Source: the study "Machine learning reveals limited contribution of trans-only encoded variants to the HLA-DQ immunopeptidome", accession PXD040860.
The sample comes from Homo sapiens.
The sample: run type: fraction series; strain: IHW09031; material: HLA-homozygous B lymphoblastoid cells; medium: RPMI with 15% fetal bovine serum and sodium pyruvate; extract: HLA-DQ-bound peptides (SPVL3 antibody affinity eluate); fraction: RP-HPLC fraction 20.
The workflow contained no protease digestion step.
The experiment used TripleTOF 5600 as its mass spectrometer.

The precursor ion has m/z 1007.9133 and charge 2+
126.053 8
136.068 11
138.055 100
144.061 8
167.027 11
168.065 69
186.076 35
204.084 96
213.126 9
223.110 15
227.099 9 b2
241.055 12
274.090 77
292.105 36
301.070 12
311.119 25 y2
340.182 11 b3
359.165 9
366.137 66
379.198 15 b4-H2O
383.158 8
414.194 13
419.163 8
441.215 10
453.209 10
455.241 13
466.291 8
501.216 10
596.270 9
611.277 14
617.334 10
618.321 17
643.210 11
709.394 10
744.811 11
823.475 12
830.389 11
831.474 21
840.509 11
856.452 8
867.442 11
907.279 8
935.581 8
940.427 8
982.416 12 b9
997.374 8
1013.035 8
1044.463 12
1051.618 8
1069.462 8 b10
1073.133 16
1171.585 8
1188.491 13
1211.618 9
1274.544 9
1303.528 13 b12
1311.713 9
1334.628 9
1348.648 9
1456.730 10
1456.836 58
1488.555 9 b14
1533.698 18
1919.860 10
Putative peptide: EPLGPEDEDSFSNAESYE
Est. probability: 90%
Modifications: none
Precursor mass error: +7.8 ppm
Share of listed intensity explained: 9%
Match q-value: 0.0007
Protein's organism: Homo sapiens
Precursor neutral mass: 2013.812 Da